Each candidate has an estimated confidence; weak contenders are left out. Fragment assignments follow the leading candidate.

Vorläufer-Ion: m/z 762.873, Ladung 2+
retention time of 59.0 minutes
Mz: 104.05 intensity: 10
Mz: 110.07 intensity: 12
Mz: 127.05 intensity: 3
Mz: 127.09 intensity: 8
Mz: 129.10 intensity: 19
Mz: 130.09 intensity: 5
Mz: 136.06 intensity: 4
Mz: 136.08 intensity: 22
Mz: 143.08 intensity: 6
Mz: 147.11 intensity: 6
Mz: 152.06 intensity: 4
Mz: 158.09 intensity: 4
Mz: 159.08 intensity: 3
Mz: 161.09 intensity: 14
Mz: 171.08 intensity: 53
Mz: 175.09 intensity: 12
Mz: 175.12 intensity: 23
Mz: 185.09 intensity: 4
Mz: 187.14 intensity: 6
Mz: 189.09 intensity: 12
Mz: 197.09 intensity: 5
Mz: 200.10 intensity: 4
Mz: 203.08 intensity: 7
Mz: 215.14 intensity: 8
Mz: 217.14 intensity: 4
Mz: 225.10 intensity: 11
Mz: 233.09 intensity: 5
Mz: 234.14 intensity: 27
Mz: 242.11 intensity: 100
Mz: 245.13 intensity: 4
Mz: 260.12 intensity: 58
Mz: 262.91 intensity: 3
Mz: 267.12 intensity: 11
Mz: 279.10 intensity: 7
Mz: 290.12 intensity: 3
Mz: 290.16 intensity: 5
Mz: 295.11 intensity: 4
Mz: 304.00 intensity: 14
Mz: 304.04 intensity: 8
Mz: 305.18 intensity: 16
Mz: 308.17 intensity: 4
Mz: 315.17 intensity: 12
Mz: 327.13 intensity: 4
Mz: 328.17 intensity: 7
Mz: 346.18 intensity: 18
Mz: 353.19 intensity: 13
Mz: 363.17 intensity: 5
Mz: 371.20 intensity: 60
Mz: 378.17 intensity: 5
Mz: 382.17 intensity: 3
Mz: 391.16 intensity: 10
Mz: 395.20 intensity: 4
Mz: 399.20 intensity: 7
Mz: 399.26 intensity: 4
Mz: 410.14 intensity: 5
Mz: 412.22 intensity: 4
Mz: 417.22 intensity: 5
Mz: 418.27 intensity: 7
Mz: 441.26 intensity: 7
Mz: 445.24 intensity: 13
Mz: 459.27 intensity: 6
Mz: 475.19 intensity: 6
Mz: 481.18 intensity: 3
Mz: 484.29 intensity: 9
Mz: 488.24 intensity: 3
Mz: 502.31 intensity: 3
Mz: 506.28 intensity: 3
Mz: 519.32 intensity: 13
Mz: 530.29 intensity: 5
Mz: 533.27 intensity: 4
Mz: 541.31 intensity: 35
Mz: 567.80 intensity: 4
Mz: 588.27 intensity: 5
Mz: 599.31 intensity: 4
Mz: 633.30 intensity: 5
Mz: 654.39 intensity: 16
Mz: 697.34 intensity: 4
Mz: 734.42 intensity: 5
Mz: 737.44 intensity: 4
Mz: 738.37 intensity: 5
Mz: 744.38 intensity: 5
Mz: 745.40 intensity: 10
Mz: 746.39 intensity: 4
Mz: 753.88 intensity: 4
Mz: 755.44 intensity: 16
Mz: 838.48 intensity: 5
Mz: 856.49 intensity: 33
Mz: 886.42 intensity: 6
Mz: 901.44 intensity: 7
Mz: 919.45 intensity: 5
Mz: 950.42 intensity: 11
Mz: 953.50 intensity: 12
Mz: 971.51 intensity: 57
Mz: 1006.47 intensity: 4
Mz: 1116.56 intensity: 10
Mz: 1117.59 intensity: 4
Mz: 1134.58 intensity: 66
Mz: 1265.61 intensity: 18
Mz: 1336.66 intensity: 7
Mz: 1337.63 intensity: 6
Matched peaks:
147.11 → y1
234.14 → y2
371.20 → y3
484.29 → y4
541.31 → y5
654.39 → y6
755.44 → y7
856.49 → y8
971.51 → y9
1134.58 → y10
567.80 → y10²⁺
1265.61 → y11
1336.66 → y12
189.09 → b2
260.12 → b3
391.16 → b4
129.10 → y1-H2O
130.09 → y1-NH3
353.19 → y3-H2O
737.44 → y7-H2O
838.48 → y8-H2O
953.50 → y9-H2O
1116.56 → y10-H2O
171.08 → b2-H2O
242.11 → b3-H2O
161.09 → a2
363.17 → a4
159.08 → internal SA
175.09 → internal AM-CO
187.14 → internal TL-CO
203.08 → internal AM
215.14 → internal TL
225.10 → internal HS
267.12 → internal MY-CO
279.10 → internal YD
290.12 → internal SAM
295.11 → internal MY
308.17 → internal GIH
395.20 → internal GIHS
410.14 → internal MYD
104.05 → M immonium
110.07 → H immonium
136.08 → Y immonium
Top hit: TSAMYDTTLGIHSK (99%)
Modifications: none
Monoisotopic mass: 1523.7290 Da
Matched intensity: 69%
Bonds covered: 12 of 13
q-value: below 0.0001
Protein match: Diguanylate cyclase (GGDEF) domain protein (HCBAA847_0436, A0AAI8MLB4)
Organism: Helicobacter cinaedi
Order taken from the database: T1-S2

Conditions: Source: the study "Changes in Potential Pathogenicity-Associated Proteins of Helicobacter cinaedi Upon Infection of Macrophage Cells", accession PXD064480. Species of origin: Helicobacter cinaedi CCUG 18818 = ATCC BAA-847. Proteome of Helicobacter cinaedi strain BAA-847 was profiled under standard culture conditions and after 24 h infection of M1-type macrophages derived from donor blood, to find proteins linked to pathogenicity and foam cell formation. Conditions of this sample: strain: ATCC BAA-847. The peptides come from proteins digested with trypsin. The spectra were recorded on Q Exactive HF.